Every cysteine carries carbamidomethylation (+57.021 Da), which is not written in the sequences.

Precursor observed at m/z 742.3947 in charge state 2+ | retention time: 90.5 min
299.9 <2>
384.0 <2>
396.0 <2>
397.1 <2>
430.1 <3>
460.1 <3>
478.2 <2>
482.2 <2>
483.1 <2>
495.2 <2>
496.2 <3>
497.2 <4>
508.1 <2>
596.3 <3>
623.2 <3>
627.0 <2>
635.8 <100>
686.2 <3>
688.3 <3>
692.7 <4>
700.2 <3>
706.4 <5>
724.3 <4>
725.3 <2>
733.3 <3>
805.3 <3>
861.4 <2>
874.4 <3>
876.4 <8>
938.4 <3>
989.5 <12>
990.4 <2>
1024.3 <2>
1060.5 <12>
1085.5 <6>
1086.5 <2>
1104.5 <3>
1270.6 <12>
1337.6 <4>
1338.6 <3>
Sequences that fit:
* VNPLADWDLEAIK (about even)
* VNPLADWDIEAIK (about even)
The I/L forms fit the peaks equally well.
Measured neutral mass: 1482.775 Da
Interpreted peaks, assuming the first: {"y4": 460.1, "b5-NH3": 478.2, "y11^2": 635.8, "y6": 688.3, "y12^2": 692.7, "prec-H2O^2": 733.3, "y7": 874.4, "y8": 989.5, "y8 isotope": 990.4, "b9": 1024.3, "y9": 1060.5, "y11": 1270.6, "b12": 1337.6, "b12 isotope": 1338.6}

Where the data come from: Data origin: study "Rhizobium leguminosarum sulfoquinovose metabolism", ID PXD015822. The sample originates from Rhizobium cf. leguminosarum. Sample conditions: material: whole cell lysate; treatment: sulfoquinovose. Proteins were proteolysed with trypsin. How were the spectra acquired? On LTQ Orbitrap Elite, using CID. Fragments were measured at unit resolution, so match them within 0.5 m/z.